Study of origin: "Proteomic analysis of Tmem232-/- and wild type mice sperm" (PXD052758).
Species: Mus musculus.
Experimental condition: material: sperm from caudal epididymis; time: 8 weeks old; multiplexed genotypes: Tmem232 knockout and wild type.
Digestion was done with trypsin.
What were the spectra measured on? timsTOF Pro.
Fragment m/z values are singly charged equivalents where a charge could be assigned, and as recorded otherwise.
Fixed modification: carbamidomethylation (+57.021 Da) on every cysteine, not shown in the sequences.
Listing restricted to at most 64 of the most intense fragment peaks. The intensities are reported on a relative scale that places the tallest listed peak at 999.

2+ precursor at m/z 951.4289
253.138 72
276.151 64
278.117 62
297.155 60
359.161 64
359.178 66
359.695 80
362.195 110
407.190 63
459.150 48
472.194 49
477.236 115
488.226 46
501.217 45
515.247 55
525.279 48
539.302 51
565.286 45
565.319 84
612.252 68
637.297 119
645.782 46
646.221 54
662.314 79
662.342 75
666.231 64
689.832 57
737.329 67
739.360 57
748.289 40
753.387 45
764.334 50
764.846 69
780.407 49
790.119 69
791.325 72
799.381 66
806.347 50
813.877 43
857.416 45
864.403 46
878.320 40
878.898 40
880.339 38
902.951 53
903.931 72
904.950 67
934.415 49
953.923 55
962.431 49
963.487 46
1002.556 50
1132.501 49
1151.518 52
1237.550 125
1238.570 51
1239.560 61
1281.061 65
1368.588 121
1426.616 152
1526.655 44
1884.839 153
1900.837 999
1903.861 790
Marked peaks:
- y2, 276.151
- b4, 477.236
- y6, 662.342
- b8-H2O, 791.325
- y7, 799.381
- y10-H2O, 1132.501
- y11, 1237.550
- y12, 1368.588
- y14, 1526.655
Peptide: EFVTGMSGMYHGDLTEK - probable, 90%
Formula: C82H124N20O28S2 | Calculated mass: 1900.8335 Da | Precursor error: +5.1 ppm | Bonds covered: 7 of 16 | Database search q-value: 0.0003 | Protein's organism: Mus musculus | Neutral mass: 1900.843 Da | Order taken from the database: E1-V3, S7-Y10, G12-T15, E16-K17